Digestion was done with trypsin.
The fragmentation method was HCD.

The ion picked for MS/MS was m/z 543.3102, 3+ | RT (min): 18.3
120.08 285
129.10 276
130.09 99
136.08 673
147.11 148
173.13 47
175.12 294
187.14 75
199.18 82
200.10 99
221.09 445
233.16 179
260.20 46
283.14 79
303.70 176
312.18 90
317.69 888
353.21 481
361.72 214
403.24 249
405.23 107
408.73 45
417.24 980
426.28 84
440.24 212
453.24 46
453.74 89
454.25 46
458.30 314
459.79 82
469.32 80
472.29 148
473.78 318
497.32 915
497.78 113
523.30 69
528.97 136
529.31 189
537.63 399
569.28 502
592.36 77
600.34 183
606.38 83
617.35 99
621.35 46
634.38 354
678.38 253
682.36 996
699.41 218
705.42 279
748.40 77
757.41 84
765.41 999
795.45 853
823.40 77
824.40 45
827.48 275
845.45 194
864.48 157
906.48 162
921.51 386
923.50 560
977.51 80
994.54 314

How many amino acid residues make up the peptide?
It contains 13 residues.

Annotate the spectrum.
* 175.12 = y1 +R
* 312.18 = y2 +H
* 440.24 = y3 +Q
* 569.28 = y4 +E
* 682.36 = y5 +L
* 795.45 = y6 +L
* 923.50 = y7 +Q
* 994.54 = y8 +A
* 497.78 = y8(2+)
* 426.28 = b3 +[Carbamyl]-RII
* 497.32 = b4 +A
* 634.38 = b5 +H
* 317.69 = b5(2+)
* 705.42 = b6 +A
* 353.21 = b6(2+)
* 417.24 = b7(2+) +Q
* 473.78 = b8(2+) +L
* 906.48 = y7-17
* 453.74 = y7-17(2+)
* 977.51 = y8-17
* 617.35 = b5-17
* 408.73 = b7-17(2+)
* 469.32 = a4
* 606.38 = a5
* 537.63 = precursor-17(3+)
* 200.10 = AQ internal

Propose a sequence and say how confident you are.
{"[Carbamyl]-RIIAHAQLLEQHR": "99%"}

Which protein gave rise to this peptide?
Multifunctional protein CAD (CAD, P27708), residues 842 to 854.